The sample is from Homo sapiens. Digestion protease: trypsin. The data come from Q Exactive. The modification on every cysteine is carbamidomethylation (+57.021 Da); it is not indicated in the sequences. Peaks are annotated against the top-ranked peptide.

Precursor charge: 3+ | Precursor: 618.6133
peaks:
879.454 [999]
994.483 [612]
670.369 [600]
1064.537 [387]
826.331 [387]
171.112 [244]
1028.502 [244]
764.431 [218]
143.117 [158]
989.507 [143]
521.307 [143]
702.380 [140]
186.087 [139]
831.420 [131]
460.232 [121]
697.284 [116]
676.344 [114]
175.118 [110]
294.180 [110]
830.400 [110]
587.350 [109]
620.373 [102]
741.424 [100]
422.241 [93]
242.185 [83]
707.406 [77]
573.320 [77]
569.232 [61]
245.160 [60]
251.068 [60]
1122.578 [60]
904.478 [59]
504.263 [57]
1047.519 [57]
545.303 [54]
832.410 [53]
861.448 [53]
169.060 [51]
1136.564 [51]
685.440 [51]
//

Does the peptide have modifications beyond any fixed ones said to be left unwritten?
No, none.

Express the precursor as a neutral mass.
1852.818 Da, the result of (m/z minus 1.00728) times 3.

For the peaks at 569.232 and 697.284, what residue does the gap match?
Difference 128.052, in line with glutamine (Q) (residue mass 128.059).

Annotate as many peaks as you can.
175.118 is y1, 460.232 is y4, 573.320 is y5, 670.369 is y6, 830.400 is y7, 1028.502 is y9, 569.232 is b5, 697.284 is b6, 826.331 is b7

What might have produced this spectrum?
HSQTDQEPTCPLGMPR (very strong)